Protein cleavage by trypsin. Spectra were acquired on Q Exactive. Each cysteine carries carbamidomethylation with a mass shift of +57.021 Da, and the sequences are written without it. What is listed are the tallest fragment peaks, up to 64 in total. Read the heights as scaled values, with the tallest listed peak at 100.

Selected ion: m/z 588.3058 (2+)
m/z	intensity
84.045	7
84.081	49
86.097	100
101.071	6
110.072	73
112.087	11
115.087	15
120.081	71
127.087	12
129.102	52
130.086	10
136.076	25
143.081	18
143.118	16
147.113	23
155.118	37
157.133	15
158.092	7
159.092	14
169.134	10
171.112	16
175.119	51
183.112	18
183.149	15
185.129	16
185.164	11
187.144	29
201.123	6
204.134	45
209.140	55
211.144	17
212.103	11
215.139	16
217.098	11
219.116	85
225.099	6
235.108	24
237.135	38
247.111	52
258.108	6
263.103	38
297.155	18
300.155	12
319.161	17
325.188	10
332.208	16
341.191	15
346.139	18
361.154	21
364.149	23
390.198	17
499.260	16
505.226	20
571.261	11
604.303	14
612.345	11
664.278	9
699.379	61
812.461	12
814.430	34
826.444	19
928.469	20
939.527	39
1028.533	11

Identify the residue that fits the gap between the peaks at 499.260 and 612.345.
Taking the difference yields 113.085, in agreement with leucine or isoleucine (L/I), residue mass 113.084.

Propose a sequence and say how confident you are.
FDTISLASHGK
ID confidence: 99%
Lower-ranked matches: none

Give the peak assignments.
147.113  y1 +K
204.134  y2 +G
341.191  y3 +H
499.260  y5 +AS
612.345  y6 +L
699.379  y7 +S
812.461  y8 +I
1028.533  y10 +DT
263.103  b2 +FD
364.149  b3 +T
129.102  y1-H2O
130.086  y1-NH3
346.139  b3-H2O
235.108  a2
84.081  Imm-K-NH3
86.097  Imm-L/I
110.072  Imm-H
120.081  Imm-F

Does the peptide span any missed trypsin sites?
None were missed.

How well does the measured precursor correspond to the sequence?
The deviation from the calculated m/z of 588.3064 is -1.0 ppm.